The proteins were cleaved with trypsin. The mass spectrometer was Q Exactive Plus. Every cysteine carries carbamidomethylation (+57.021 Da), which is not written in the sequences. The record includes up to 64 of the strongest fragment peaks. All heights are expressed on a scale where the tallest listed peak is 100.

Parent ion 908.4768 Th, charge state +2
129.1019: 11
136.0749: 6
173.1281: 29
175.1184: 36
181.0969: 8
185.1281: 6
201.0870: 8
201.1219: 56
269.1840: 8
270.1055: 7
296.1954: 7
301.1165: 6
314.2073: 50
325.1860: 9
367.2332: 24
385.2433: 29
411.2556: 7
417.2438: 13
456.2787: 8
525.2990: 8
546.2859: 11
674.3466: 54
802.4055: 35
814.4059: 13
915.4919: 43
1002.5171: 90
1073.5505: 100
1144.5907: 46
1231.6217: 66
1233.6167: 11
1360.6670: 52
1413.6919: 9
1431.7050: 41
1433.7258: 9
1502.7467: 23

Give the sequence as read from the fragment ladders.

The precursor sits at m/z 908.4768 with charge 2+, so the neutral mass is 1814.939 Da.

y series, C-terminal end first, starting from the mass of water plus a proton (19.018):
y1 175.1184: +156.1006 = R
y3 417.2438: +242.1254 = possibly E + L/I, or K + N
y4 546.2859: +129.0421 = E
y 674.3466: +128.0607 = possibly Q, or A + G
y 802.4055: +128.0589 = Q
y 915.4919: +113.0864 = L/I
y 1002.5171: +87.0252 = S
y 1073.5505: +71.0334 = A
y 1144.5907: +71.0402 = A
y 1231.6217: +87.0310 = S
y 1360.6670: +129.0453 = E
y 1431.7050: +71.0380 = A
y 1502.7467: +71.0417 = A
What remains between the final y ion and the whole peptide (MH+)? 313.20 = a gap, left open

Start at 1.007 (a proton) and follow the b series from the N-terminus:
b2 201.1219: +200.1146 = possibly L/I + S, or T + V
b3 314.2073: +113.0854 = L/I
b4 385.2433: +71.0360 = A
b5 456.2787: +71.0354 = A

Combined: {200.1146}LAAESAASLQ{128.0607}E{242.1254}R. These steps give only the mass of each gap. L stands for leucine or isoleucine, which have the same mass.

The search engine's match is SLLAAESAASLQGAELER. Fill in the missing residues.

Gap 200.1146 -> SL (200.116)
Gap 128.0607 -> GA (128.059)
Gap 242.1254 -> LE (242.127)
Calculated mass 1814.937 Da; observed 1814.939 Da.

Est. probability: 0.99
Peak identities: 175.1184 (y1+); 417.2438 (y3+); 546.2859 (y4+); 674.3466 (y6+); 802.4055 (y7+); 915.4919 (y8+); 1002.5171 (y9+); 1073.5505 (y10+); 1144.5907 (y11+); 1231.6217 (y12+); 1360.6670 (y13+); 1431.7050 (y14+); 1502.7467 (y15+); 201.1219 (b2+); 314.2073 (b3+); 385.2433 (b4+); 456.2787 (b5+); 1413.6919 (y14-H2O+); 296.1954 (b3-H2O+); 367.2332 (b4-H2O+); 173.1281 (a2+); 185.1281 (int. LA); 201.0870 (int. AE)